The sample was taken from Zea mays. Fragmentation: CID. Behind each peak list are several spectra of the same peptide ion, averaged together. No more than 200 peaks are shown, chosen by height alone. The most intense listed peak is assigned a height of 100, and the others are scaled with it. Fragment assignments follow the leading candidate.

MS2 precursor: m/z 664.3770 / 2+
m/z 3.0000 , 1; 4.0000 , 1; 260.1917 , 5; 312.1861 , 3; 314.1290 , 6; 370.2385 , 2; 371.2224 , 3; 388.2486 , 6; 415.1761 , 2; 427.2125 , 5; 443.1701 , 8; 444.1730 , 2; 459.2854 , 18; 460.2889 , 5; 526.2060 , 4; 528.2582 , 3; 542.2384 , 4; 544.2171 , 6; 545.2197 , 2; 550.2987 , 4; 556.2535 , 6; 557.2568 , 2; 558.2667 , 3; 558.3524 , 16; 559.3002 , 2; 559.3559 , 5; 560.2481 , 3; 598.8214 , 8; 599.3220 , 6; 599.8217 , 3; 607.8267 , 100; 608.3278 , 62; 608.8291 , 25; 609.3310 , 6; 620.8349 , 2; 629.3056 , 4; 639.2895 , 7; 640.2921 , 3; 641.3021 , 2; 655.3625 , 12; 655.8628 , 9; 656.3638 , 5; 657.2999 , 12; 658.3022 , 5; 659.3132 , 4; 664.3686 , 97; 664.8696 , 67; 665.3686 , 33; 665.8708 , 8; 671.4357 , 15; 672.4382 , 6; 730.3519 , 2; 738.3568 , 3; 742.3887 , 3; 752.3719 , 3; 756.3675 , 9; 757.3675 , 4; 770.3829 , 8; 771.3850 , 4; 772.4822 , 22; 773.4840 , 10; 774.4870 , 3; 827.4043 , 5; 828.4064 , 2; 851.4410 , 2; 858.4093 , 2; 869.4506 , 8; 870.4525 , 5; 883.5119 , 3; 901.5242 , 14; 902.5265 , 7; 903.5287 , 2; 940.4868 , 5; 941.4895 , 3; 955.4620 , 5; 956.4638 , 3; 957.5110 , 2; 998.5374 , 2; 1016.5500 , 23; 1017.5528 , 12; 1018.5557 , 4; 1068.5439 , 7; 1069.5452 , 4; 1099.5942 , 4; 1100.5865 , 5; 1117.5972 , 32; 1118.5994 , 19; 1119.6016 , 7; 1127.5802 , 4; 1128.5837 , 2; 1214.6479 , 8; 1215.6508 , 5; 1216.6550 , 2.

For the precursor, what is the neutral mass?
(m/z − 1.00728) × 2 = 1326.739 Da.

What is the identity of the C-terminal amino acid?
That is lysine (K).

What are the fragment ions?
260.19 [y2] | 312.19 [b3] | 314.13 [int PTD] | 370.24 [y3-H2O] | 371.22 [y3-NH3] | 388.25 [y3] | 427.21 [b4] | 443.17 [int PTDE] | 444.17 [int PTDE isotope] | 459.29 [y4] | 460.29 [y4 isotope] | 528.26 [a5] | 544.22 [int PTDET] | 545.22 [int PTDET isotope] | 550.30 [y10-H2O 2+] | 556.25 [b5] | 557.26 [b5 isotope] | 558.35 [y5] | 559.30 [y10 2+] | 559.36 [y5 isotope] | 598.82 [y11-H2O 2+] | 599.32 [y11-H2O 2+ isotope] | 599.82 [y11-H2O 2+ 2nd isotope] | 607.83 [y11 2+] | 608.33 [y11 2+ isotope] | 608.83 [y11 2+ 2nd isotope] | 609.33 [y11 2+ 3rd isotope] | 629.31 [a6] | 639.29 [b6-H2O] | 640.29 [b6-H2O isotope] | 655.36 [prec-H2O 2+] | 655.86 [prec-H2O 2+ isotope] | 656.36 [prec-H2O 2+ 2nd isotope] | 657.30 [b6] | 658.30 [b6 isotope] | 659.31 [b6 2nd isotope] | 664.37 [prec 2+] | 664.87 [prec 2+ isotope] | 665.37 [prec 2+ 2nd isotope] | 665.87 [prec 2+ 3rd isotope] | 671.44 [y6] | 672.44 [y6 isotope] | 742.39 [a7] | 752.37 [b7-H2O] | 770.38 [b7] | 771.39 [b7 isotope] | 772.48 [y7] | 773.48 [y7 isotope] | 774.49 [y7 2nd isotope] | 851.44 [b8-H2O] | 869.45 [b8] | 870.45 [b8 isotope] | 883.51 [y8-H2O] | 901.52 [y8] | 902.53 [y8 isotope] | 903.53 [y8 2nd isotope] | 940.49 [b9] | 941.49 [b9 isotope] | 998.54 [y9-H2O] | 1016.55 [y9] | 1017.55 [y9 isotope] | 1018.56 [y9 2nd isotope] | 1068.54 [b10] | 1069.55 [b10 isotope] | 1099.59 [y10-H2O] | 1100.59 [y10-H2O isotope] | 1117.60 [y10] | 1118.60 [y10 isotope] | 1119.60 [y10 2nd isotope] | 1214.65 [y11] | 1215.65 [y11 isotope] | 1216.66 [y11 2nd isotope]

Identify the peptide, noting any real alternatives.
LPTDETLVAQIK (99%)